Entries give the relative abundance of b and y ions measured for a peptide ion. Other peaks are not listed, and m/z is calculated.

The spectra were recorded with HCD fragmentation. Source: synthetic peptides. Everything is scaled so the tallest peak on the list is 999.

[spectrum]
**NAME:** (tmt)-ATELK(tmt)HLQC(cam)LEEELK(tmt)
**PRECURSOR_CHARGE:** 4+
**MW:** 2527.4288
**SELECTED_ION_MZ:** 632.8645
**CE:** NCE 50
- 301.207 (int. 90) [b1]
- 376.276 (int. 410) [y1]
- 380.238 (int. 70) [b6³⁺]
- 402.255 (int. 70) [b2]
- 417.932 (int. 20) [b7³⁺]
- 460.619 (int. 30) [b8³⁺]
- 489.360 (int. 150) [y2]
- 501.323 (int. 999) [b5²⁺]
- 531.298 (int. 270) [b3]
- 569.853 (int. 330) [b6²⁺]
- 618.402 (int. 70) [y3]
- 626.395 (int. 60) [b7²⁺]
- 644.382 (int. 100) [b4]
- 690.424 (int. 30) [b8²⁺]
- 747.445 (int. 60) [y4]
- 876.488 (int. 30) [y5]

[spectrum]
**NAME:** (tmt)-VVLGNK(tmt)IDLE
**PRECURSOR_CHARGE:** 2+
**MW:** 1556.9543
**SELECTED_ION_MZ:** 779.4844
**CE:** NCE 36
- 329.239 (int. 350) [b1]
- 428.307 (int. 260) [b2]
- 535.360 (int. 160) [b6²⁺]
- 541.391 (int. 150) [b3]
- 591.902 (int. 90) [b7²⁺]
- 598.413 (int. 50) [b4]
- 649.416 (int. 999) [b8²⁺]
- 705.958 (int. 110) [b9²⁺]
- 712.456 (int. 50) [b5]
- 846.513 (int. 60) [y5]
- 960.556 (int. 40) [y6]
- 1017.578 (int. 230) [y7]
- 1130.662 (int. 210) [y8]
- 1229.730 (int. 260) [y9]

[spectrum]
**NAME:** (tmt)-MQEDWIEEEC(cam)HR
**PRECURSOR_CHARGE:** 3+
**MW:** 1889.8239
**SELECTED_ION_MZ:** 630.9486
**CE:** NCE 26
- 175.119 (int. 80) [y1]
- 236.608 (int. 20) [y3²⁺]
- 301.129 (int. 30) [y4²⁺]
- 312.178 (int. 50) [y2]
- 361.211 (int. 30) [b1]
- 365.650 (int. 50) [y5²⁺]
- 430.172 (int. 150) [y6²⁺]
- 472.209 (int. 130) [y3]
- 486.714 (int. 140) [y7²⁺]
- 489.269 (int. 70) [b2]
- 579.753 (int. 90) [y8²⁺]
- 601.251 (int. 200) [y4]
- 618.312 (int. 80) [b3]
- 637.267 (int. 20) [y9²⁺]
- 730.294 (int. 390) [y5]
- 733.339 (int. 849) [b4]
- 859.336 (int. 999) [y6]
- 919.418 (int. 809) [b5]
- 972.420 (int. 220) [y7]
- 1032.502 (int. 160) [b6]
- 1158.500 (int. 20) [y8]
- 1161.545 (int. 50) [b7]
- 1290.587 (int. 10) [b8]

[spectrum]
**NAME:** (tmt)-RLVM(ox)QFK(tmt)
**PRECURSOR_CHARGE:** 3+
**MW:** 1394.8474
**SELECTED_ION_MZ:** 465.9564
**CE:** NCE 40
- 193.639 (int. 450) [b1²⁺]
- 250.181 (int. 140) [b2²⁺]
- 262.176 (int. 40) [y2²⁺]
- 299.716 (int. 120) [b3²⁺]
- 326.205 (int. 10) [y3²⁺]
- 373.233 (int. 20) [b4²⁺]
- 376.276 (int. 999) [y1]
- 386.271 (int. 140) [b1]
- 437.263 (int. 20) [b5²⁺]
- 499.355 (int. 70) [b2]
- 523.344 (int. 769) [y2]
- 598.424 (int. 90) [b3]
- 651.403 (int. 210) [y3]
- 745.459 (int. 20) [b4]
- 798.438 (int. 10) [y4]

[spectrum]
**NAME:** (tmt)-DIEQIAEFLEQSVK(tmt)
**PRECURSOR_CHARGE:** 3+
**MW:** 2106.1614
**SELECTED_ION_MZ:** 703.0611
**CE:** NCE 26
- 238.176 (int. 10) [y2²⁺]
- 345.721 (int. 70) [y4²⁺]
- 376.276 (int. 999) [y1]
- 410.242 (int. 50) [y5²⁺]
- 458.281 (int. 30) [b2]
- 466.784 (int. 30) [y6²⁺]
- 475.344 (int. 709) [y2]
- 540.319 (int. 40) [y7²⁺]
- 562.376 (int. 839) [y3]
- 587.324 (int. 40) [b3]
- 690.435 (int. 559) [y4]
- 715.382 (int. 210) [b4]
- 819.477 (int. 549) [y5]
- 828.466 (int. 330) [b5]
- 899.504 (int. 240) [b6]
- 932.561 (int. 130) [y6]
- 1028.546 (int. 829) [b7]
- 1079.630 (int. 50) [y7]
- 1175.615 (int. 360) [b8]
- 1208.672 (int. 20) [y8]
- 1279.710 (int. 10) [y9]
- 1288.699 (int. 190) [b9]
- 1417.741 (int. 130) [b10]

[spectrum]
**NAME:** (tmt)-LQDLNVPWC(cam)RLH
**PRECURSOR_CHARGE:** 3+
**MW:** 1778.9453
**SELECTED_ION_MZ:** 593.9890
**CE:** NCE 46
- 156.077 (int. 140) [y1]
- 269.161 (int. 40) [y2]
- 343.254 (int. 200) [b1]
- 425.262 (int. 20) [y3]
- 471.313 (int. 160) [b2]
- 585.293 (int. 70) [y4]
- 586.340 (int. 999) [b3]
- 699.424 (int. 160) [b4]
- 771.372 (int. 80) [y5]
- 813.467 (int. 180) [b5]
- 868.425 (int. 130) [y6]

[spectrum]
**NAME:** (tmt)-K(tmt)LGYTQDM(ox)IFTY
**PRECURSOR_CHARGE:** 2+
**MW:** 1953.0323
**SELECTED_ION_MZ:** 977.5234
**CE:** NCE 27
- 182.081 (int. 20) [y1]
- 283.129 (int. 100) [y2]
- 430.197 (int. 50) [y3]
- 575.355 (int. 50) [b6²⁺]
- 587.428 (int. 70) [b1]
- 632.869 (int. 619) [b7²⁺]
- 690.317 (int. 10) [y5]
- 700.512 (int. 50) [b2]
- 706.386 (int. 789) [b8²⁺]
- 757.534 (int. 20) [b3]
- 762.928 (int. 999) [b9²⁺]
- 836.463 (int. 819) [b10²⁺]
- 886.987 (int. 420) [b11²⁺]
- 920.597 (int. 50) [b4]
- 1021.645 (int. 40) [b5]
- 1149.703 (int. 40) [b6]
- 1264.730 (int. 60) [b7]
- 1411.766 (int. 30) [b8]
- 1524.850 (int. 30) [b9]

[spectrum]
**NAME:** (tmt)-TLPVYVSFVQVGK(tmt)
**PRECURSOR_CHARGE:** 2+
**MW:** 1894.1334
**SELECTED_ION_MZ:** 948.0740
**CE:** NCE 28
- 331.218 (int. 166) [b1]
- 433.297 (int. 333) [y2]
- 444.302 (int. 999) [b2]
- 993.593 (int. 166) [y7]
- 1451.846 (int. 166) [y11]

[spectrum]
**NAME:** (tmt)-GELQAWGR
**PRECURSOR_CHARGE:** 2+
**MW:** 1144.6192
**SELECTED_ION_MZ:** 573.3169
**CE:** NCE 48
- 175.119 (int. 360) [y1]
- 232.140 (int. 110) [y2]
- 287.192 (int. 190) [b1]
- 416.234 (int. 999) [b2]
- 418.220 (int. 60) [y3]
- 489.257 (int. 40) [y4]
- 529.318 (int. 390) [b3]
- 617.315 (int. 20) [y5]
- 657.377 (int. 300) [b4]
- 728.414 (int. 20) [b5]
- 730.399 (int. 40) [y6]

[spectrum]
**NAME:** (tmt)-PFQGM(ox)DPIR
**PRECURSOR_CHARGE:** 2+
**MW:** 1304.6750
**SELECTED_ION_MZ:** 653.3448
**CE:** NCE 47
- 175.119 (int. 599) [y1]
- 288.203 (int. 30) [y2]
- 327.223 (int. 10) [b1]
- 385.256 (int. 999) [y3]
- 474.291 (int. 120) [b2]
- 500.283 (int. 20) [y4]
- 602.350 (int. 60) [b3]
- 659.371 (int. 60) [b4]

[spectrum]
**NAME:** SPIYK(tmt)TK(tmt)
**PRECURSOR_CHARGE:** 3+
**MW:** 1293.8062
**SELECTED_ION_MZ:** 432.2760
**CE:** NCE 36
- 185.092 (int. 170) [b2]
- 298.176 (int. 40) [b3]
- 376.276 (int. 130) [y1]
- 417.794 (int. 320) [y3²⁺]
- 477.323 (int. 220) [y2]
- 499.326 (int. 999) [y4²⁺]
- 555.868 (int. 480) [y5²⁺]
- 604.394 (int. 40) [y6²⁺]

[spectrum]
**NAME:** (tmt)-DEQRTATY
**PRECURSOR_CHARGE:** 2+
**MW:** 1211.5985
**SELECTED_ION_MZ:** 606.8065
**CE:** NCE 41
- 182.081 (int. 519) [y1]
- 283.129 (int. 423) [y2]
- 345.197 (int. 999) [b1]
- 379.703 (int. 403) [b4²⁺]
- 430.227 (int. 115) [b5²⁺]
- 465.746 (int. 135) [b6²⁺]
- 474.240 (int. 980) [b2]
- 516.270 (int. 230) [b7²⁺]
- 602.298 (int. 788) [b3]
- 611.315 (int. 96) [y5]
- 739.373 (int. 615) [y6]
- 868.416 (int. 980) [y7]